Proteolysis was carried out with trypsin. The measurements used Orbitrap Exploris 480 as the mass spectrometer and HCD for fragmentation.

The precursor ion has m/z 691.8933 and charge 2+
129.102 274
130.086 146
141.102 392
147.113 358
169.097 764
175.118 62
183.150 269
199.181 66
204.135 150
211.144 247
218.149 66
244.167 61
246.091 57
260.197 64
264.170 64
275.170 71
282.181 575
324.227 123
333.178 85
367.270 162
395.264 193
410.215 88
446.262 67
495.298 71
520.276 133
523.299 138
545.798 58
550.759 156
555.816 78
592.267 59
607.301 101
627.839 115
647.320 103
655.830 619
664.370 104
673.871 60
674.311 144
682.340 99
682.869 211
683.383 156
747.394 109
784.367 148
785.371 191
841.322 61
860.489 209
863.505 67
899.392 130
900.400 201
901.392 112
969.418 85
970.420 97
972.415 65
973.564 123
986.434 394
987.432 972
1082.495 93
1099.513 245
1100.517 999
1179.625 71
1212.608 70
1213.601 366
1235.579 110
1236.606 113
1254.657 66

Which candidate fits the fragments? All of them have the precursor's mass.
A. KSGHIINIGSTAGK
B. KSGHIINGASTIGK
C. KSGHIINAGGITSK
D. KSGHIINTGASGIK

A, that is, KSGHIINIGSTAGK.

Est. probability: 0.99
Explained peaks:
y1-H2O+: 129.10
y1-NH3+: 130.09
y1+: 147.11
y2+: 204.14
y3+: 275.17
b4+: 410.22
y6+: 520.28
b5+: 523.30
b11-H2O++: 545.80
y11++: 555.82
y13++: 627.84
parent-NH3++: 683.38
y8+: 747.39
y9+: 860.49
b8+: 863.51
y10+: 973.56
b12+: 1179.63
y13+: 1254.66